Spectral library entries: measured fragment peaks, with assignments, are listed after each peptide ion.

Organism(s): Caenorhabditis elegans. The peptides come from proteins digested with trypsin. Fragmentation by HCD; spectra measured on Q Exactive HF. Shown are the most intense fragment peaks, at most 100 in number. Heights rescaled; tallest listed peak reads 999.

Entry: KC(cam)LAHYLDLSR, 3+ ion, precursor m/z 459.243
97.99=121
102.55=65
110.07=818 imm H
120.08=660
129.10=591
130.09=222
133.04=107 imm C(cam)
136.08=999 imm Y
141.07=102
147.11=101
167.06=73
173.13=75
175.12=420 y1
185.17=432
199.18=362
200.14=220
204.08=278
213.16=92
223.16=91
225.04=125
228.59=132
232.07=83
239.10=255
246.13=101
272.17=141
283.15=92
291.66=98
299.06=114
305.66=238 b5++
329.19=90
357.25=238
375.23=254 y3
452.24=96 y7++
490.26=420 y4
593.28=101 b5-NH3
603.35=478 y5
610.31=141 b5
686.36=245
689.40=80
692.39=221
766.41=274 y6
1301.39=92
Chance of being right: 0.99

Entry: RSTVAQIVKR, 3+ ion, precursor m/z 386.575
84.04=294 imm Q-NH3
84.08=115 imm K-NH3
86.10=999 imm L/I
101.07=364 imm Q
102.05=89
110.07=79
115.09=82
129.10=356
167.06=143
175.12=476 y1
183.11=84
225.04=295
226.04=342
239.10=288
240.10=385
345.19=361 b3
402.28=560 y3
444.26=417 b4
487.30=109 a5
515.29=414 b5
515.37=363 y4
626.40=111 y5-NH3
643.34=121 b6
643.44=106
Chance of being right: 0.99

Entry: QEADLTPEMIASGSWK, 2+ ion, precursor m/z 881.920
172.11=50
199.18=183
200.10=63
215.14=70 int LT
230.11=211 a2
240.10=73 b2-H2O
241.08=206 b2-NH3
242.15=61
258.11=312 b2
300.15=54 int ADL
312.12=101 b3-NH3
313.19=66
329.14=70 b3
355.24=93
426.16=218 b4-H2O
426.28=57
427.15=400 b4-NH3
444.17=70 b4
564.28=86 y5
623.27=67
635.32=276 y6
641.28=82 b6-NH3
872.92=92 precursor-H2O++
879.44=87 y8
1008.46=66
1052.49=65
1061.49=75
1105.53=999 y10
1206.58=263 y11
1207.60=80
1212.59=359
1319.66=63 y12
1350.62=66
Chance of being right: 0.99